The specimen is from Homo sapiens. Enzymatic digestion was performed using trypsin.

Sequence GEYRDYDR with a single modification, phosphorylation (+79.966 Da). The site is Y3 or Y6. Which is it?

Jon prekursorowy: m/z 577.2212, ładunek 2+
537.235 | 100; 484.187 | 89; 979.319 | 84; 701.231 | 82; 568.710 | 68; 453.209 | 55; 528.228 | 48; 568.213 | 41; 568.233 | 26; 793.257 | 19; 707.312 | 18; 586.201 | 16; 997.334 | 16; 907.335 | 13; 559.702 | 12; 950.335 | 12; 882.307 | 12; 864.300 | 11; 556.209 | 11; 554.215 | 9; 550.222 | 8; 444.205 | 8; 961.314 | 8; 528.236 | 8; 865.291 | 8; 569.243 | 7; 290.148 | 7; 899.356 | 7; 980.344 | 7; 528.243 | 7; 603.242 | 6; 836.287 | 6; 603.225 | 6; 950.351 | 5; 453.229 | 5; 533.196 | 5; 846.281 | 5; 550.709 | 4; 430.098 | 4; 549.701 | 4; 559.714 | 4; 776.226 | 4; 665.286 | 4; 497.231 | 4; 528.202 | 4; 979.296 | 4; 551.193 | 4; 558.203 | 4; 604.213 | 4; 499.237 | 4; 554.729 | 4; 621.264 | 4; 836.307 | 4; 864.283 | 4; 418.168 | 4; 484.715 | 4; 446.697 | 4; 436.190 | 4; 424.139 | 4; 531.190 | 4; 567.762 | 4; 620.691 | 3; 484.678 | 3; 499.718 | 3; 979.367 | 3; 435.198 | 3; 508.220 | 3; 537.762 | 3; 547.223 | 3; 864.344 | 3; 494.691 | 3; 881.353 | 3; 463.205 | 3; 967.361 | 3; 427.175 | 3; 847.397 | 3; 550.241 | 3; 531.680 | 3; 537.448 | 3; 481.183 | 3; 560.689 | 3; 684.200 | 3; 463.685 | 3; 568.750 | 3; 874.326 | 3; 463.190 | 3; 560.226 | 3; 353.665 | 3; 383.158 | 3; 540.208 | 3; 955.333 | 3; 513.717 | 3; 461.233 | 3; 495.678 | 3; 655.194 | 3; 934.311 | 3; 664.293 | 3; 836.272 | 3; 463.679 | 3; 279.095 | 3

Answer: Y3 (GEY[+79.9663]RDYDR). The ion evidence from y3 at 453.209, y4 at 568.233 and b5 at 701.231 matches a modified Y3 and not a modification on Y6.

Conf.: confident, 99%
Fragment assignments: 279.095 is int(DY); 290.148 is y2; 353.665 is y5-H2O²⁺; 424.139 is b6-NH3²⁺; 430.098 is b3; 435.198 is y3-H2O; 436.190 is y3-NH3; 453.209 is y3; 484.187 is y6²⁺; 528.228 is parent-H3PO4²⁺; 550.222 is y4-H2O; 558.203 is a4; 568.213 is parent-H2O²⁺; 568.233 is y4; 568.710 is parent-NH3²⁺; 586.201 is b4; 684.200 is b5-NH3; 701.231 is b5; 707.312 is y5-NH3; 846.281 is b6-H2O; 864.300 is b6; 950.335 is y6-NH3; 961.314 is b7-H2O; 967.361 is y6; 979.319 is b7